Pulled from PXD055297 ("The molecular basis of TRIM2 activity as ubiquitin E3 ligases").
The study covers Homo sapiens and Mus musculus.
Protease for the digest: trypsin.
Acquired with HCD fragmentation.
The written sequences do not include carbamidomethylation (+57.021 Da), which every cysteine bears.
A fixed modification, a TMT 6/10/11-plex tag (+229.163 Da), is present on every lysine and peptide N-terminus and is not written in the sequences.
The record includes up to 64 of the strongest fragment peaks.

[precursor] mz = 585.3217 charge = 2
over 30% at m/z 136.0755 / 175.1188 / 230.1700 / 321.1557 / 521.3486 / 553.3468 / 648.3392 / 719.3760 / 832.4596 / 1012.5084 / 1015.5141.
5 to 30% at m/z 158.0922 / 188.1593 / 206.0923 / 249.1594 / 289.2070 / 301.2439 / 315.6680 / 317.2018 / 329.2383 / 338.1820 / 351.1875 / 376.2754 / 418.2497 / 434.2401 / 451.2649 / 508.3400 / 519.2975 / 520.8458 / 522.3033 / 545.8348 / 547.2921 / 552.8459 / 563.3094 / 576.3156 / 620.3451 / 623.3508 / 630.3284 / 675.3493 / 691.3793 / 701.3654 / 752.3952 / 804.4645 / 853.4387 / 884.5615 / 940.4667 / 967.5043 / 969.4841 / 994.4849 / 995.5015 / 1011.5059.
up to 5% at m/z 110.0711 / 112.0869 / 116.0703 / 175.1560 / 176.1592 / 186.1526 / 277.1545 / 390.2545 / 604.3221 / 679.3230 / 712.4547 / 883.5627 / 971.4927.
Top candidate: STETALYR (confidence 99%)
Modified residues: only the fixed ones | Formula: C48[13C]4H85N12[15N]O17 | Theoretical neutral mass: 1168.6291 Da | Precursor error: -0.2 ppm | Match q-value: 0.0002 | Neutral mass: 1168.629 Da | Order not shown by the fragments: none
Fragment matches: 719.3760 (b5), 175.1188 (y1), 230.1700 (tag ion), 832.4596 (b6), 648.3392 (b4), 136.0755 (Y immonium), 321.1557 (y2-17), 547.2921 (b3), 623.3508 (y5), 158.0922 (y1-17), 576.3156 (p-18(2+)), 317.2018 (b1), 853.4387 (y7), 691.3793 (a5), 338.1820 (y2), 630.3284 (b4-18), 701.3654 (b5-18), 804.4645 (a6), 418.2497 (b2), 289.2070 (a1), 434.2401 (y3-17), 249.1594 (internal LY-28), 519.2975 (a3), 752.3952 (y6), 620.3451 (a4), 451.2649 (y3), 522.3033 (y4), 390.2545 (a2), 112.0869 (R-17 immonium), 277.1545 (internal LY)